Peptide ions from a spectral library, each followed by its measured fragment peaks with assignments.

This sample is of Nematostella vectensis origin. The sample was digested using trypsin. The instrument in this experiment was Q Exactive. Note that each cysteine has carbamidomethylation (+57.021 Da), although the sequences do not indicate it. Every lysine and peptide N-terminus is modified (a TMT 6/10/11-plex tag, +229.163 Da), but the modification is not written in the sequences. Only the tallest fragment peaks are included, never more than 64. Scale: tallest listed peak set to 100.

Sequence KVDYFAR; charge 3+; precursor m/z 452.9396
110.071 2
112.087 10 imm(R-NH3)
113.071 2
114.066 7
115.086 6
116.070 10
120.081 33 imm(F)
132.069 2
136.075 11 imm(Y)
157.108 2 y1-H2O
158.092 17 y1-NH3
158.135 4
175.118 55 y1
176.159 6
186.122 2
188.159 5
219.112 2 int FA
229.129 8 y2-NH3
230.169 24 whole tag
247.196 2
283.143 3 int YF-CO
311.138 2 int YF
393.223 4 y3
400.763 8
429.300 3
482.295 4
491.303 4
539.259 2 y4-NH3
555.832 3
556.285 46 y4
559.431 12 a1
572.357 2
587.426 10 b1
643.394 8
644.392 17
654.287 2 y5-NH3
658.498 7 a2
671.312 7 y5
686.494 4 b2
703.521 3
729.535 4
747.490 3
770.380 9 y6
801.520 100 b3
807.453 3
926.527 5
936.588 7 a4
954.522 3
964.583 41 b4
970.504 2
1023.521 2
1025.553 3
1040.547 10
1042.542 20
1083.656 25 a5
1111.650 27 b5
1126.574 3
1127.636 9
1154.691 4
1181.645 11
1198.673 51
1227.668 4
1258.697 2
1338.787 3
ID confidence: high

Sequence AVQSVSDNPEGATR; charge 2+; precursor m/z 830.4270
112.087 4 imm(R-NH3)
116.071 4
140.047 14
143.081 5
158.092 6 y1-NH3
168.065 4
171.076 6
175.118 41 y1
176.159 7
185.092 4
188.159 8
227.102 8 int PE
230.169 70 whole tag
259.139 11 y2-NH3
268.128 12
273.211 28 a1
276.166 5 y2
284.123 7 int PEG
301.206 67 b1
307.104 4
325.149 4
372.279 15 a2
376.275 4
387.196 6 y4-NH3
400.274 47 b2
404.224 42 y4
500.338 7 a3
528.333 32 b3
544.803 4
597.355 6 b4-H2O
602.295 6
602.629 11
613.292 8 y6-NH3
615.364 26 b4
686.437 7 a5
696.418 6 b5-H2O
714.431 19 b5
718.520 70
726.350 3 y7-H2O
727.334 15 y7-NH3
744.360 100 y7
766.394 4
801.465 7 b6
808.415 6
859.389 5 y8
898.481 4 b7-H2O
916.490 64 b7
931.948 4
946.417 19 y9
1030.532 35 b8
1045.488 12 y10
1132.518 29 y11
1242.561 7 y12-H2O
1256.626 9 b10
1259.628 21
1260.577 25 y12
1313.645 3 b11
1359.645 30 y13
1374.691 4
1430.684 14
1484.701 11
1501.721 32
1502.717 79
1641.836 18
ID confidence: high

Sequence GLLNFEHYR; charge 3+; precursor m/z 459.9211
102.055 12 imm(E)
103.055 2
110.071 39 imm(H)
112.087 3 imm(R-NH3)
116.070 2
120.080 100 imm(F)
123.116 2
136.075 7 imm(Y)
158.092 5 y1-NH3
175.118 33 y1
202.107 2
206.092 3
216.122 2
217.096 2
221.102 4
228.133 2 int LN
230.169 8 whole tag
234.123 3
245.091 2
246.133 4
249.097 9 int EH-H2O
249.122 2
259.195 2 a1
266.691 2
267.108 6 int EH
273.133 4 int HY-CO
287.190 23 b1
301.128 7 int HY
321.154 6 y2-NH3
330.180 2
338.181 27 y2
372.279 27 a2
387.755 2
399.269 3
400.274 87 b2
412.160 2
414.176 3 int FEH
416.173 3
440.202 3
458.213 7 y3-NH3
475.239 66 y3
485.363 7 a3
513.358 40 b3
530.384 3
569.244 2
586.271 13 y4-H2O
599.404 6 a4
604.281 24 y4
614.265 4
626.400 2
627.400 45 b4
715.329 3
746.473 5 a5
751.348 15 y5
761.333 6
774.467 4 b5
848.365 3 y6-NH3
858.488 2
865.391 8 y6
876.359 5
886.484 3 b6-NH3
903.510 2 b6
1342.709 2
1360.714 3
ID confidence: high

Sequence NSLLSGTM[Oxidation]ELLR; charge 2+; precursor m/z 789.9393
110.071 2
112.087 1 imm(R-NH3)
120.081 2
136.075 2
158.092 2 y1-NH3
175.119 12 y1
176.159 3
188.159 2
230.170 14 whole tag
248.180 2
271.176 2 y2-NH3
316.217 2 a1
331.217 1
344.212 5 b1
376.275 3
401.286 4 y3
402.253 1
431.244 5 b2
442.755 1
473.327 1
484.273 2
516.272 1
516.334 2 a3
544.328 6 b3
587.348 6
615.403 2
657.411 6 b4
671.370 1
686.889 1
714.920 7
717.398 2
722.898 2
728.938 1
735.926 2
744.445 3 b5
762.465 1
771.436 2 y7-CH4SO
801.462 2 b6
858.466 4 y8-CH4SO
874.517 1 a7
902.513 3 b7
971.549 4 y9-CH4SO
985.550 1 b8-CH4SO
1084.636 2 y10-CH4SO
1114.591 5 b9-CH4SO
1171.665 4 y11-CH4SO
1178.591 1 b9
1227.675 2 b10-CH4SO
1285.708 2
1339.725 2
1356.742 3
1357.741 19
1421.738 3
1496.858 3
1514.869 100
1560.853 2
1563.843 3
ID confidence: high

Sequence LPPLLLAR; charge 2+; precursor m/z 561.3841
110.071 17
112.086 3 imm(R-NH3)
114.066 2
116.070 2
120.080 6
136.075 5
158.092 6 y1-NH3
175.118 30 y1
176.159 13
183.148 2 int PL-CO
188.158 5
195.087 2
211.143 3 int PL
220.656 3
229.128 6 y2-NH3
229.166 2
229.185 3
230.169 100 whole tag
246.155 3 y2
248.179 5
269.182 4
301.205 4
308.195 5 int PPL
315.257 44 a1
324.226 2 int PLL
342.212 3 y3-NH3
343.252 55 b1
359.239 3 y3
376.274 7
382.266 2
390.258 10 y7^2
393.284 2
414.289 5
421.278 13 int PPLL
436.325 4
440.305 4 b2
472.323 3 y4
492.262 3
506.367 2
523.341 3
534.363 8 int PPLLL
585.405 3 y5
591.330 4
592.362 2
605.401 5 int PPLLLA
622.439 3
623.410 4
650.440 17 b4
682.457 19 y6
690.398 6
693.445 5
719.478 6
735.528 2 a5
761.498 2
762.482 14 y7-NH3
763.524 17 b5
779.509 95 y7
853.460 4
876.606 4 b6
892.595 5
946.600 3
947.642 2 b7
963.635 7
964.626 52
ID confidence: high

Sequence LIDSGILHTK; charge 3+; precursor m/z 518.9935
101.071 7
104.053 11
110.071 100 imm(H)
120.081 3
133.043 9
159.091 11
166.061 4
169.133 4
175.119 20
176.159 5
192.631 3
197.128 3
223.155 4
230.170 30 whole tag
234.123 3
239.113 5 int HT
248.180 3
284.150 2
315.258 5 a1
343.253 13 b1
367.228 13
371.239 16
376.275 31 y1
433.296 3
436.250 6
456.337 8 b2
459.312 5 y2-H2O
476.320 3
477.322 77 y2
487.307 10
499.264 16
527.258 47
540.293 3
557.318 15
571.364 25 b3
582.300 3
596.370 48 y3-H2O
614.381 59 y3
630.303 10
656.386 12
658.299 25
658.394 10 b4
687.423 4 a5
697.408 4 b5-H2O
707.418 10
714.414 3
715.417 84 b5
727.464 13 y4
743.388 4
767.419 6
771.382 11
784.444 10
788.409 4
800.505 24 a6
827.504 3
828.500 46 b6
878.532 5
897.518 3
899.441 6
913.590 2 a7
941.584 19 b7
984.601 3 y7
1036.660 41
1536.949 7
ID confidence: high